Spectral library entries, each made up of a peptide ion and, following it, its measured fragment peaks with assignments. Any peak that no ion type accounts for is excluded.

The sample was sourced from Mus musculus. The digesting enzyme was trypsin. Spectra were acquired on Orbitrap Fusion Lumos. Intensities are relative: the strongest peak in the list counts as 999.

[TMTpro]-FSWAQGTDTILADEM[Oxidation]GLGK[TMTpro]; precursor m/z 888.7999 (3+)
120.081 353 imm. F
159.076 114 GT internal
159.091 130 imm. W
199.071 167 TD-H2O internal
200.103 142 AQ internal
217.082 270 TD internal
227.066 105 DE-H2O internal
245.077 273 DE internal
305.214 709 intact tag
424.287 181 a(1)
451.320 691 y(1)
452.283 734 b(1)
508.341 999 y(2)
539.315 328 b(2)
621.425 154 y(3)
678.447 412 y(4)
697.400 165 a(3)
725.394 675 b(3)
761.483 165 y(5)-CH4SO
796.430 836 b(4)
924.489 571 b(5)
981.508 144 b(6)
1197.586 117 b(8)
1280.622 157 b(9)-H2O
1298.635 118 b(9)
Posterior probability: 0.99